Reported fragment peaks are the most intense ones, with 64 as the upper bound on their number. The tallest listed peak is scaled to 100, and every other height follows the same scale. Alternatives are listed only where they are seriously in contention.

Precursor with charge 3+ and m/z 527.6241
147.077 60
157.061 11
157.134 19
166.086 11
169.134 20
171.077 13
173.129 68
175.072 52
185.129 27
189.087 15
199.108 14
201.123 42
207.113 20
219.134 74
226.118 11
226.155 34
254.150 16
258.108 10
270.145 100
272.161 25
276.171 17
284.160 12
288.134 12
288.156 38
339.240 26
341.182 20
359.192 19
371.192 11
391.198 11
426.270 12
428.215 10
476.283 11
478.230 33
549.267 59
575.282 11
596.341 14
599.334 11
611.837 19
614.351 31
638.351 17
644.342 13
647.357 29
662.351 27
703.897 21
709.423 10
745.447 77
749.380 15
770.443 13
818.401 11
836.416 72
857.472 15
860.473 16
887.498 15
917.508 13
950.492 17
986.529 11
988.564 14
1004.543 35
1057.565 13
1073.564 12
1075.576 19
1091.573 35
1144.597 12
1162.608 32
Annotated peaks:
ion	m/z
a2	147.077
b2-H2O	157.061
internal IA-CO	157.134
internal ST-H2O	171.077
b2	175.072
internal IA	185.129
internal ST	189.087
y2-H2O	201.123
y2	219.134
internal PK	226.155
internal SIA-H2O	254.150
b3-H2O	270.145
internal SIA	272.161
internal FK	276.171
b3	288.156
internal PKI	339.240
b4-H2O	341.182
b4	359.192
internal FKD	391.198
internal PKIS	426.270
b5-H2O	428.215
internal SFKD	478.230
b6-H2O	575.282
y11 2+	611.837
internal PKISTS	614.351
y12-H2O 2+	638.351
y12 2+	647.357
y13 2+	703.897
y7	745.447
b8-H2O	818.401
b8	836.416
y8	860.473
y9	988.564
Assignment: SSIASFKDPKISTSL
Match probability: 0.99
Also possible: none in contention
PTMs: none; Precursor error: +3.0 ppm; Bond coverage: 7 of 14; Protein match: Plastin-2 (Lcp1, Q61233); Protein positions: 536-550; Organism: Mus musculus; Observed mass: 1579.850 Da; Order taken from the database: S5-F6, P9-T13, S14-L15

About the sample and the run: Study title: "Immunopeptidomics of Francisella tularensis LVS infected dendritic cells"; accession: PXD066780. The study identifies MHC class II peptides from Francisella tularensis presented by mouse bone marrow-derived dendritic cells infected with the LVS strain or its dsbA deletion mutant, with lipopolysaccharide-stimulated uninfected cells as controls. It also compares the proteomes of in vitro cultured LVS and LVS dsbA mutant bacteria by label-free quantitation. No digest: the peptides were measured without adding a protease. Mass spectrometer used: Q Exactive.